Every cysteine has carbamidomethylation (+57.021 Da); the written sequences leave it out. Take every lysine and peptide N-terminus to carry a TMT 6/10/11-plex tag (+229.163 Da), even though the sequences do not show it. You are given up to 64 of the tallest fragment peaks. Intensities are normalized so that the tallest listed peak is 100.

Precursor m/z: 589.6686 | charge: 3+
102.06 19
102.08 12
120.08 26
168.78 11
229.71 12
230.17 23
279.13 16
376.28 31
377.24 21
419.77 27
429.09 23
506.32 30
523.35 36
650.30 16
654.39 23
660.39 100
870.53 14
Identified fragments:
120.08,F immonium
230.17,cleaved tag
376.28,y1
506.32,b2
523.35,y2
654.39,y3
660.39,b4
870.53,b6
ID: YLPGPLQDMFK
P(correct): 0.99
Mods: only the fixed ones | Elemental formula: C78[13C]8H133N15[15N]2O20S | Precursor neutral mass: 1765.984 Da | Order taken from the database: Y1-L2, P3-G4, P5-L6, Q7-D8

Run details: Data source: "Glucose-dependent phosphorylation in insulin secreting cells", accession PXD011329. The specimen is from Rattus norvegicus. Experimental condition: strain: INS-1E; material: cell lysate; medium: Krebs-Ringer bicarbonate HEPES buffer; multiplexed conditions: high glucose 16.7 mM and low glucose 2.5 mM at 5, 30 and 60 min. The protease here was trypsin. Spectra from LTQ Orbitrap Elite.